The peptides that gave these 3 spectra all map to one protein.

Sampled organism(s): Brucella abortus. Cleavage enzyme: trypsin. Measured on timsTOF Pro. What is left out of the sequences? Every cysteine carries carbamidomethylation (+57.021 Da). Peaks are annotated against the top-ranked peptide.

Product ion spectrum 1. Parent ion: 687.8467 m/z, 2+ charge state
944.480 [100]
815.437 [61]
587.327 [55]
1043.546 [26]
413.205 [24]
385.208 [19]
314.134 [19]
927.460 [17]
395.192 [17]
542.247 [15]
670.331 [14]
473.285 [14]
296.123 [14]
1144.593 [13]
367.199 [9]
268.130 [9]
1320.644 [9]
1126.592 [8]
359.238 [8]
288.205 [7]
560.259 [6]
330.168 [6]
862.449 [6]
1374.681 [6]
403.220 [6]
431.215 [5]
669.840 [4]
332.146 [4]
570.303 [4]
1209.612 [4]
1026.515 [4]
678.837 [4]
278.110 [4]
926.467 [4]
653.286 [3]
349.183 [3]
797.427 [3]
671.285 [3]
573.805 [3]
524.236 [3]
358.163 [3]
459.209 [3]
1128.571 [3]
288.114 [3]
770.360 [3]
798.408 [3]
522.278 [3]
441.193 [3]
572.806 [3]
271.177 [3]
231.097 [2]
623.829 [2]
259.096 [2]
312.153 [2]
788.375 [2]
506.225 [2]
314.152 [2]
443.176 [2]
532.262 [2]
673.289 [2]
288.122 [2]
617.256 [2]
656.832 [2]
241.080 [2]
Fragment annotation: y2 (288.21) | y3 (359.24) | y4 (473.29) | y5 (587.33) | y7 (815.44) | y8 (944.48) | y9 (1043.55) | y9(2+) (522.28) | y10 (1144.59) | y10(2+) (572.81) | b2 (231.10) | b3 (332.15) | b4 (431.22) | b5 (560.26) | b7 (788.38) | y2-17 (271.18) | y5-17 (570.30) | y7-18 (797.43) | y7-17 (798.41) | y8-18 (926.47) | y8-17 (927.46) | y9-17 (1026.52) | y10-18 (1126.59) | b3-18 (314.13) | b4-18 (413.21) | b5-18 (542.25) | b6-18 (671.29) | b7-18 (770.36) | a4 (403.22) | a5 (532.26) | prec-18(2+) (678.84) | prec (1374.68) | int(TVE-18) (312.15) | int(TVE) (330.17) | int(VEE) (358.16) | int(TVEE) (459.21)
Ranked matches:
1) ETTVEEVNNAIR: 99%

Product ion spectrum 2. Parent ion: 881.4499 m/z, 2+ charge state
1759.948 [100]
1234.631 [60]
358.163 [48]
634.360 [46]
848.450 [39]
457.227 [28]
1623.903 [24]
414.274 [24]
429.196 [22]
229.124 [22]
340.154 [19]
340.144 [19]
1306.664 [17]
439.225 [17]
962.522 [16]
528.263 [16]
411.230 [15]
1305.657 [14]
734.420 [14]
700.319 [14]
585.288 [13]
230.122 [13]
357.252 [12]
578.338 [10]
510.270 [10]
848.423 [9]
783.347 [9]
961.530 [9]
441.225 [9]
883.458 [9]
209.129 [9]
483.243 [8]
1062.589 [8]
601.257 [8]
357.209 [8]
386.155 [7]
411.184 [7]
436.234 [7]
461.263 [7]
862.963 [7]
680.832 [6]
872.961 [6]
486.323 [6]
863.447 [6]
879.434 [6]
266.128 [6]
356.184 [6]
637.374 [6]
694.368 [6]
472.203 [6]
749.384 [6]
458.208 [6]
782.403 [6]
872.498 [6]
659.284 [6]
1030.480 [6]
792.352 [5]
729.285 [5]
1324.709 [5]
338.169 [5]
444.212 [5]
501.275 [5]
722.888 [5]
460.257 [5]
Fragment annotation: y3 (357.25) | y4 (414.27) | y6 (634.36) | y8 (848.45) | y9 (961.53) | y10 (1062.59) | y12 (1234.63) | y13 (1305.66) | b3 (358.16) | b4 (457.23) | b5 (528.26) | b6 (585.29) | b7 (700.32) | y14-17(2+) (694.37) | b3-18 (340.15) | b4-18 (439.23) | b8-18 (783.35) | y13 isotope (1306.66)
Ranked matches:
1) EVEVAGDTIDVGYGPIK: 99%

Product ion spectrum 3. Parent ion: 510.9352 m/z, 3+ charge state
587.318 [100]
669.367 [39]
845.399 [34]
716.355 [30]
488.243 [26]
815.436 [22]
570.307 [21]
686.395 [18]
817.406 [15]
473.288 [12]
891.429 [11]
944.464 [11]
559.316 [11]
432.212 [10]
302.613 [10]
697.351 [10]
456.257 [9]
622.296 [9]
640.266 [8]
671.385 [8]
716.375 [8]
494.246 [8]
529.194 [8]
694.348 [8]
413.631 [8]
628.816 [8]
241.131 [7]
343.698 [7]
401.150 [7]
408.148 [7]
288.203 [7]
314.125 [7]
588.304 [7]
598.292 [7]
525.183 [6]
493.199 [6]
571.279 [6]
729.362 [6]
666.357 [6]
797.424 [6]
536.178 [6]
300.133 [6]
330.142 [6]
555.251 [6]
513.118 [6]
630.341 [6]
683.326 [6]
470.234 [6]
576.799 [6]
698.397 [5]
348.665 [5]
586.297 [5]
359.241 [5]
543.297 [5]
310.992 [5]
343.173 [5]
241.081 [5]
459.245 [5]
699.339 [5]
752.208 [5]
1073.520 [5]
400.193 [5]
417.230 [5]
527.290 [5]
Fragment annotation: y2 (288.20) | y3 (359.24) | y4 (473.29) | y6 (686.40) | y6(2+) (343.70) | y7 (815.44) | b4 (488.24) | b5 (587.32) | b6 (716.36) | b7 (845.40) | b8 (944.46) | b11(2+) (622.30) | y4-17 (456.26) | y5-17 (570.31) | y6-17 (669.37) | y7-18 (797.42) | b4-18 (470.23) | b6-17 (699.34) | a5 (559.32) | a7 (817.41)
Ranked matches:
1) RETTVEEVNNAIR: 99%

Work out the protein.
Glyceraldehyde-3-phosphate dehydrogenase (gap, Q57BF2).

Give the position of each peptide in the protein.
EVEVAGDTIDVGYGPIK (59-75), RETTVEEVNNAIR (251-263), ETTVEEVNNAIR (252-263).

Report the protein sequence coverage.
Coverage: 30 of 335 residues, 9%.